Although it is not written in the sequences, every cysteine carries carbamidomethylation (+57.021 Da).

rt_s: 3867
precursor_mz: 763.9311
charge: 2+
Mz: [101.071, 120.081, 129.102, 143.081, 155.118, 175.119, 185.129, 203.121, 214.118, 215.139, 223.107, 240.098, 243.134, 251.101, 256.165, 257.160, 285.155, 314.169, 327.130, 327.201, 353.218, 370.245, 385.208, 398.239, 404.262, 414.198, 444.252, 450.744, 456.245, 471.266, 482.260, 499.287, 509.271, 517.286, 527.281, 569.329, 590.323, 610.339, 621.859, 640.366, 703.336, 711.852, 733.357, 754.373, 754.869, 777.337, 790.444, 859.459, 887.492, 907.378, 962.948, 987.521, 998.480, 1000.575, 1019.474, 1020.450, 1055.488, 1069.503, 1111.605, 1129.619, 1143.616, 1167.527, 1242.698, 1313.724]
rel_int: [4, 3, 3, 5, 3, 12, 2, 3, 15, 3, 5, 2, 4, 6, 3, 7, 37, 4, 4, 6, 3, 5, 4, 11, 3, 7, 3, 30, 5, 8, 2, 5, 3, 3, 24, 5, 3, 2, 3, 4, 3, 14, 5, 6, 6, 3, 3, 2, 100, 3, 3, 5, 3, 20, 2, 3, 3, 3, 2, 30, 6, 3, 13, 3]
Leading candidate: AAAAIEIPTVADTKR
Probability correct: 99%
Molecular formula: C66H115N19O22
Calculated monoisotopic mass: 1525.8464 Da
Share of listed intensity explained: 66%
Bonds covered: 10 of 14
Measured neutral mass: 1525.848 Da
Termini: one end was not made by the enzyme
Residues the ladder does not order: T9-V10, A11-D12, T13-K14
Annotated peaks: 143.081: b2, 175.119: y1, 185.129: internal AI, 214.118: b3, 215.139: internal IE-CO, 243.134: internal IE, 256.165: internal AAI, 257.160: a4, 285.155: b4, 314.169: internal AIE, 327.201: internal AAAI, 370.245: a5, 385.208: internal AAIE, 398.239: b5, 404.262: y3, 444.252: y8++, 499.287: a6, 509.271: b6-H2O, 527.281: b6, 590.323: y5, 621.859: y11++, 640.366: b7, 790.444: y7, 887.492: y8, 1000.575: y9, 1111.605: y10-H2O, 1129.619: y10, 1242.698: y11

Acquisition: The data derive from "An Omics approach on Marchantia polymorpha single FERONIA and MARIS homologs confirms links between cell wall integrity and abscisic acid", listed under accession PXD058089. Species sampled: Marchantia polymorpha. The sample: run type: fraction series; material: thallus with rhizoids; pooled conditions: Tak-1, Tak-2, Mpfer-1, Mpmri-1; extract: strong cation exchange fractionation; fraction: SCX fraction 6. The sample was digested using trypsin. Mass spectrometer Q Exactive Plus, fragmentation HCD.